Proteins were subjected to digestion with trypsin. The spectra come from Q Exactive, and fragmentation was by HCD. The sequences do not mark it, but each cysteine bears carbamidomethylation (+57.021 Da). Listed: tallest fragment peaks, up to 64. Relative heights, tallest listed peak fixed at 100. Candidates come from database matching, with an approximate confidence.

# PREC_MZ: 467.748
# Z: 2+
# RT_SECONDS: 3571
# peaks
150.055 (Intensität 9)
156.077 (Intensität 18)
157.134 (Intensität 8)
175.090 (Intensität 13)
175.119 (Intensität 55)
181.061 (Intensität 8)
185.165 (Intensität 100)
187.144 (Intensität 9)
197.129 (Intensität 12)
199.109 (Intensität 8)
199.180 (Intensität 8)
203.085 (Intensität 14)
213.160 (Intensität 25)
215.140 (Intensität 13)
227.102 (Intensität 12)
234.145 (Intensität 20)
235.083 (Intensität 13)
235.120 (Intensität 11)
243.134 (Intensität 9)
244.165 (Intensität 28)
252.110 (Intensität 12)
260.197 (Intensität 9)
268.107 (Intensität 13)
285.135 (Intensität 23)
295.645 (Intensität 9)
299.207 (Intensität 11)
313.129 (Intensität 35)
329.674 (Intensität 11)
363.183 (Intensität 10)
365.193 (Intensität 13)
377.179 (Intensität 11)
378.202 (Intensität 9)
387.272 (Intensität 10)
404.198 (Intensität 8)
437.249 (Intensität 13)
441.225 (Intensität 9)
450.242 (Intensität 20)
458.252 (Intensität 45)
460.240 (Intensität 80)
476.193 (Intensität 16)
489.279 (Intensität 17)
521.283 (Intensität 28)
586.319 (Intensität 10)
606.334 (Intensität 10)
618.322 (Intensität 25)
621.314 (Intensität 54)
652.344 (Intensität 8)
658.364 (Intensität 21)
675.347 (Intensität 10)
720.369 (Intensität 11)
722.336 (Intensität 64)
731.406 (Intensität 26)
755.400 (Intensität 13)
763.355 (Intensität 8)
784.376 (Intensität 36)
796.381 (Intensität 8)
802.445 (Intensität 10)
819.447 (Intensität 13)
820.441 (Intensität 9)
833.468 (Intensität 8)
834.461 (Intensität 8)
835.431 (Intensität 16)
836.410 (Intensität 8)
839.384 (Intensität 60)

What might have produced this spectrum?
VIFDPESK [98%]

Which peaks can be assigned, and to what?
a2 (185.165), b2 (213.160), y2 (234.145), y3 (363.183), y4 (460.240), y6 (722.336)